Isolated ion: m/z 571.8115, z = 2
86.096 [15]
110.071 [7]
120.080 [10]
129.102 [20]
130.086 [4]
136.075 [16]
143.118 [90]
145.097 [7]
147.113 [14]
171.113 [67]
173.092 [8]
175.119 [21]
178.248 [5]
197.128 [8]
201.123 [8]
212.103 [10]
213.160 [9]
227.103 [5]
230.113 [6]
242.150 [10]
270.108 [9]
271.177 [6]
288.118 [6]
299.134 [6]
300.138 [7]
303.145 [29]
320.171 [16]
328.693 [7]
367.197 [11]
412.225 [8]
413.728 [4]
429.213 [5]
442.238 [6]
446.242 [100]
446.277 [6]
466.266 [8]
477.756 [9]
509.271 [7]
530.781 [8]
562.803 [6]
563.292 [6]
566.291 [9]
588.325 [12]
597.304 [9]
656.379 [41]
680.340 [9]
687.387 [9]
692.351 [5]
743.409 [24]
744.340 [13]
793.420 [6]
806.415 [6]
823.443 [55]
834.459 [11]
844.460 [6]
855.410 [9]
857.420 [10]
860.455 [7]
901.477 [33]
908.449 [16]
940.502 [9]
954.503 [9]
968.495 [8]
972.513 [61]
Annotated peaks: 147.113 y_1, 446.242 y_4, 656.379 y_6, 328.693 y_6++, 743.409 y_7, 844.460 y_8, 901.477 y_9, 972.513 y_10, 171.113 b_2, 242.150 b_3, 129.102 y_1-H2O, 130.086 y_1-NH3, 429.213 y_4-NH3, 413.728 y_8-H2O++, 442.238 y_9-H2O++, 954.503 y_10-H2O, 477.756 y_10-H2O++, 566.291 b_7-H2O, 143.118 a_2, 212.103 int. AGT-H2O, 230.113 int. AGT, 300.138 int. PAM, 86.096 immonium L/I
Rank 1: AVAGTSPIPAMK, probable, 90%
Modified residues: none | Mass error: -7.1 ppm | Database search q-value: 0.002
Probably co-isolated: ATDIM(ox)MVGYK, charge 2, m/z 572.77; its peaks: 173.092 b_2, 288.118 b_3, 367.197 y_3, 466.266 y_4, 597.304 y_5, 744.340 y_6, 857.420 y_7

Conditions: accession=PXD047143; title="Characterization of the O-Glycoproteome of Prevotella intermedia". The analysed material came from Prevotella intermedia ATCC 25611 = DSM 20706. Conditions of this sample: strain: ATCC 25611. The proteins underwent trypsin digestion. Spectra were acquired on Orbitrap Fusion Lumos.